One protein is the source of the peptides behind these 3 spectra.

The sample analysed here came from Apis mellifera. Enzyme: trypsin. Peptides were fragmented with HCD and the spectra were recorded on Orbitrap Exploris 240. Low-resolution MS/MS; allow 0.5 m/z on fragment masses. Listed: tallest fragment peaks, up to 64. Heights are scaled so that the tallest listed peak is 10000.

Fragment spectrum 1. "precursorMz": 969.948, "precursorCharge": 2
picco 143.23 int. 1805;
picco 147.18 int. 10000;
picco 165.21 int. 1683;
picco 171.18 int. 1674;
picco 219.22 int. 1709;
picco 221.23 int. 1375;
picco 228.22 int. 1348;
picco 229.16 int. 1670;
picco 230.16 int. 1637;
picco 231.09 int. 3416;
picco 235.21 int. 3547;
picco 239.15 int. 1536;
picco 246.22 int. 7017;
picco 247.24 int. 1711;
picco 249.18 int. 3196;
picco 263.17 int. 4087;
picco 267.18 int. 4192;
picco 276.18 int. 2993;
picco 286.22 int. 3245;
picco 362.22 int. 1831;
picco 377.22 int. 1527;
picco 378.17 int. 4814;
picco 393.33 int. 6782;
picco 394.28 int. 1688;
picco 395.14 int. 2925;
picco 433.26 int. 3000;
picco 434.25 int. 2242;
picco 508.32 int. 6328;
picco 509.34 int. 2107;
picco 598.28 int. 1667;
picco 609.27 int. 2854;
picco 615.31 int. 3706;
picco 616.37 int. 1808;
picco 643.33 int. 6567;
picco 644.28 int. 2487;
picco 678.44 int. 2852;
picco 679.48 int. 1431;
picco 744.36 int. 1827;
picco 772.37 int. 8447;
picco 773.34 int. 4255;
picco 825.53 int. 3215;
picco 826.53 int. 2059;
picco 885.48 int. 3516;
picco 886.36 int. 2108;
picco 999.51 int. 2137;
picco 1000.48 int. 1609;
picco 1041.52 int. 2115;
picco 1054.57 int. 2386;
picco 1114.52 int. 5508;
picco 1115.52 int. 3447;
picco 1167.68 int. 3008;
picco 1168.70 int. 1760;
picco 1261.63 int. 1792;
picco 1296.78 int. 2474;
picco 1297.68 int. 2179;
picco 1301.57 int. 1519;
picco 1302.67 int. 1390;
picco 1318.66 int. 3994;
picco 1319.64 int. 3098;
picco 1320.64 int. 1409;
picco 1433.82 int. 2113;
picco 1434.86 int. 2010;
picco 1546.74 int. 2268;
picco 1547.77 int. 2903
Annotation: 147.18 (y1 +K) | 246.22 (y2 +V) | 393.33 (y3 +F) | 508.32 (y4 +D) | 678.44 (y6 +GI) | 825.53 (y7 +F) | 1054.57 (y9 +ND) | 1167.68 (y10 +L) | 1296.78 (y11 +E) | 1433.82 (y12 +H) | 231.09 (b2 +DD) | 378.17 (b3 +F) | 643.33 (b5 +QH) | 772.37 (b6 +E) | 885.48 (b7 +L) | 999.51 (b8 +N) | 1114.52 (b9 +D) | 1261.63 (b10 +F) | 1318.66 (b11 +G) | 1546.74 (b13 +ID) | 228.22 (y2-H2O) | 229.16 (y2-NH3) | 1301.57 (b11-NH3) | 615.31 (a5) | 744.36 (a6) | 394.28 (y3 M+1) | 509.34 (y4 M+1) | 644.28 (b5 M+1) | 679.48 (y6 M+1) | 773.34 (b6 M+1) | 826.53 (y7 M+1) | 886.36 (b7 M+1) | 1000.48 (b8 M+1) | 1115.52 (b9 M+1) | 1168.70 (y10 M+1) | 1297.68 (y11 M+1) | 1302.67 (b11-NH3 M+1) | 1319.64 (b11 M+1) | 1434.86 (y12 M+1)
Peptide call: DDFQHELNDFGIDFVK (confident, 99%)

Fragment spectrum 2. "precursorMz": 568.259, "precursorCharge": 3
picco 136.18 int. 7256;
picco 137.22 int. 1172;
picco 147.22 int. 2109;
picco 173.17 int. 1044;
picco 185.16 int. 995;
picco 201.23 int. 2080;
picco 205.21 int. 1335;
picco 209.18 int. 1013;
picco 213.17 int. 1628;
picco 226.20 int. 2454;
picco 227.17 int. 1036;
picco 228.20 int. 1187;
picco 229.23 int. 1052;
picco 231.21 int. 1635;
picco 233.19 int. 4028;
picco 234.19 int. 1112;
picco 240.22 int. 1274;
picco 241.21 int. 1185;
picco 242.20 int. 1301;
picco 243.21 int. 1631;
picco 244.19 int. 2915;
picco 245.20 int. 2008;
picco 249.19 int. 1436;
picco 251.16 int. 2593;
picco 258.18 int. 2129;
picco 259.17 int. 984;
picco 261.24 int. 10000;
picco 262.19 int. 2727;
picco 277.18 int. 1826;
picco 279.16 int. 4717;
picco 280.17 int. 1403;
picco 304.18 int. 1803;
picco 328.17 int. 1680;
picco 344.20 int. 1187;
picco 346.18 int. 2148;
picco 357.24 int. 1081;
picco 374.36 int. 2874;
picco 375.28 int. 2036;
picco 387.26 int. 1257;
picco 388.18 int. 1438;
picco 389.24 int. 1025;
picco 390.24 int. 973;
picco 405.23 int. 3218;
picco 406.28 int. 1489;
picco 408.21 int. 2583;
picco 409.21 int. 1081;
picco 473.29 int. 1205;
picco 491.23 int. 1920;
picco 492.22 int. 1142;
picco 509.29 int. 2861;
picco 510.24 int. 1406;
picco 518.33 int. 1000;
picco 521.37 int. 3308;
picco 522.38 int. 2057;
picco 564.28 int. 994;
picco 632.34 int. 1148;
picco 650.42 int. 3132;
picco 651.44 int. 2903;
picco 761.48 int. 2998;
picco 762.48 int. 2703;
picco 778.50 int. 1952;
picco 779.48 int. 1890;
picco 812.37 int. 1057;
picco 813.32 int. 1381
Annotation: 147.22 (y1 +K) | 261.24 (y2 +N) | 374.36 (y3 +I) | 521.37 (y4 +F) | 650.42 (y5 +E) | 778.50 (y6 +Q) | 279.16 (b2 +YD) | 408.21 (b3 +E) | 509.29 (b4 +T) | 812.37 (b7 +MGD) | 243.21 (y2-H2O) | 244.19 (y2-NH3) | 357.24 (y3-NH3) | 491.23 (b4-H2O) | 251.16 (a2) | 761.48 (y6-NH3 or y13-H2O++) | 136.18 (Y immonium)
Peptide call: YDETMGDIQEFINK (confident, 99%)

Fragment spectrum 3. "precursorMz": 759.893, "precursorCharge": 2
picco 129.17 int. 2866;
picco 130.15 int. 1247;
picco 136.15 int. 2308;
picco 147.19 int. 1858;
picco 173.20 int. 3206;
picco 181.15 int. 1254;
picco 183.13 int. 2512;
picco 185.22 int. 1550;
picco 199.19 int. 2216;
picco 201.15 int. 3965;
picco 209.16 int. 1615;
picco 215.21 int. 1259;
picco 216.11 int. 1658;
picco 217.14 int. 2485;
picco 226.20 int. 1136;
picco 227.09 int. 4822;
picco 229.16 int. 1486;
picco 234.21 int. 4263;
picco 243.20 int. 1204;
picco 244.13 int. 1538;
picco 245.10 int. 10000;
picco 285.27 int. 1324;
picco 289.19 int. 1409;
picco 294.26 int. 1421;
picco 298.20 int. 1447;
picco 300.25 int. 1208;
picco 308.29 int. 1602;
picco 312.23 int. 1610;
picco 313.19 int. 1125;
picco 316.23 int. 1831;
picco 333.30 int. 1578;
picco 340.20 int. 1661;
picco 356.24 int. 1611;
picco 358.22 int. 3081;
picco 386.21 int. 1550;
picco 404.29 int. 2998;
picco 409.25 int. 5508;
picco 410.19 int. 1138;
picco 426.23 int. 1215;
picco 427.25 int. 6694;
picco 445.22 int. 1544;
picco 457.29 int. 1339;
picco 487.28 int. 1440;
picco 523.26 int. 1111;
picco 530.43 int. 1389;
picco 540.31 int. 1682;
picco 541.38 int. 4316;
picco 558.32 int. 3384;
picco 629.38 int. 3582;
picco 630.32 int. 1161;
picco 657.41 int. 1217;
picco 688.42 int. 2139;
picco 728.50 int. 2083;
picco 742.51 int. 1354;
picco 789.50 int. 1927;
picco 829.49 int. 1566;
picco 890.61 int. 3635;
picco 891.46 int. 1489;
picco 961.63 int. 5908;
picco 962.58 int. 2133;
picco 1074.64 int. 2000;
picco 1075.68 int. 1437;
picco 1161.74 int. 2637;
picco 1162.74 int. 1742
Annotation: 147.19 (y1 +K) | 234.21 (y2 +S) | 333.30 (y3 +V) | 404.29 (y4 +A) | 541.38 (y5 +H) | 688.42 (y6 +F) | 789.50 (y7 +T) | 890.61 (y8 +T) | 961.63 (y9 +A) | 1074.64 (y10 +L) | 1161.74 (y11 +S) | 245.10 (b2 +ED) | 358.22 (b3 +L) | 445.22 (b4 +S) | 558.32 (b5 +L) | 629.38 (b6 +A) | 129.17 (y1-H2O) | 316.23 (y3-NH3) | 227.09 (b2-H2O) | 340.20 (b3-H2O) | 427.25 (b4-H2O) | 540.31 (b5-H2O) | 530.43 (a5) | 217.14 (a2 or y2-NH3) | 630.32 (b6 M+1) | 891.46 (y8 M+1) | 962.58 (y9 M+1) | 1075.68 (y10 M+1) | 1162.74 (y11 M+1)
Peptide call: EDLSLATTFHAVSK (confident, 99%)

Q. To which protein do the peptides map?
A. Protein disulfide-isomerase (LOC409911, A0A7M7TFL1).

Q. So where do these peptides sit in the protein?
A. EDLSLATTFHAVSK (160-173), YDETMGDIQEFINK (218-231), DDFQHELNDFGIDFVK (293-308).

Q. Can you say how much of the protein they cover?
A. 44 of 490 amino acid residues (9%).